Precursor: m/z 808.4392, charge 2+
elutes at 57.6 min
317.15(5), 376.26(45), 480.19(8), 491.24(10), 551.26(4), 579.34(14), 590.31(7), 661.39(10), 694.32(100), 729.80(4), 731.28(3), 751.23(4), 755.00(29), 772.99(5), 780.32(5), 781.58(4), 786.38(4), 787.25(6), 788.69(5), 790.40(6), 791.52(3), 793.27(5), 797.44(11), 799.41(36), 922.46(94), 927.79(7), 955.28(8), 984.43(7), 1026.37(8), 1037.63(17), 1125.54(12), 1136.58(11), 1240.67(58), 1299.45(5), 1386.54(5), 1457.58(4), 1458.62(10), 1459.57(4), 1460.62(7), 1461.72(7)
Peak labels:
317.15,b1
376.26,y1
480.19,b2
491.24,y2
551.26,a3
579.34,b3
590.31,y3
661.39,y4
694.32,b4
751.23,b5
780.32,a6
799.41,precursor-H2O++
922.46,y7
955.28,b7
1026.37,b8
1037.63,y8
1125.54,b9
1136.58,y9
1240.67,b10
Best hit: [TMT6plex]-SYVN[Deamidated]GGFAVDK[TMT6plex]
How sure: confident, 99%
Lower-ranked matches: none
Modifications: a TMT 6/10/11-plex tag on the N-terminus, deamidation on N4 and a TMT 6/10/11-plex tag on K11
Elemental formula: C68[13C]8H116N14[15N]2O22
Calculated mass: 1614.8659 Da
Mass error: -1.3 ppm
Share of listed intensity explained: 76%
Backbone bonds with an ion: 9 of 10
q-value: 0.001
From protein: Excitatory amino acid transporter 3 (Slc1a1, P51906)
Residues: 501-511
Measured neutral mass: 1614.864 Da
Order not fixed by the main ion series: G6-F7

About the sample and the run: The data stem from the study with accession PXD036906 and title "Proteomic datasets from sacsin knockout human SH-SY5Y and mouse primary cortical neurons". Sampled organism(s): Mus musculus. Protease for the digest: trypsin. Peptide fragmentation: CID. MS2 resolution: low (0.5 m/z tolerance).